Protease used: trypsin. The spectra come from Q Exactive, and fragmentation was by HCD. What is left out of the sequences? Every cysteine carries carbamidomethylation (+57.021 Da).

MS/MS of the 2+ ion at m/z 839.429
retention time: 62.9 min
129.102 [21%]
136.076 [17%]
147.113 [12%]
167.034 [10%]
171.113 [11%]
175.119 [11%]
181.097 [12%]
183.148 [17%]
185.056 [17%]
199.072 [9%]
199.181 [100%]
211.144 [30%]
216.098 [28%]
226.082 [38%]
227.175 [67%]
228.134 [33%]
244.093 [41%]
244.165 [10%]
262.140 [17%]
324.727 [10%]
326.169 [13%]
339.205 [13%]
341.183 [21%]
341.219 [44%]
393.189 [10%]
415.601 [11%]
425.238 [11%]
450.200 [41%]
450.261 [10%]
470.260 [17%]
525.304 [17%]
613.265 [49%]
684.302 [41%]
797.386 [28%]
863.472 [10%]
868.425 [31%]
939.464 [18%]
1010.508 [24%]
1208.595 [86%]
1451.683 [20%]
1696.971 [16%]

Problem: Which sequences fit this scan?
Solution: IINEPTAAALAYGMDK (secure)

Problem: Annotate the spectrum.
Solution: 199.181 -> a_2 | 1208.595 -> y_12 | 227.175 -> b_2 | 613.265 -> y_5 | 341.219 -> b_3 | 684.302 -> y_6 | 450.200 -> y_4 | 244.093 -> NE internal | 226.082 -> NE-H2O internal | 228.134 -> IN internal | 868.425 -> y_8 | 216.098 -> NE-CO internal | 797.386 -> y_7 | 341.183 -> PTAA internal | 129.102 -> y_1-H2O | 1451.683 -> y_14 | 939.464 -> y_9 | 262.140 -> y_2 | 525.304 -> PTAAAL internal | 136.076 -> imm. Y | 470.260 -> b_4 | 147.113 -> y_1

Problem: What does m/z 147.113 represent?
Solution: The peak at m/z 147.113 comes from y_1, that is, the last residue (K), charge 1+.

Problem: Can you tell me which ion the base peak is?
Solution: The peak at m/z 199.181 belongs to a_2, i.e. the first 2 residues (II), charge 1+, minus CO.

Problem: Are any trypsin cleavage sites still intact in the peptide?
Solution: No missed cleavages.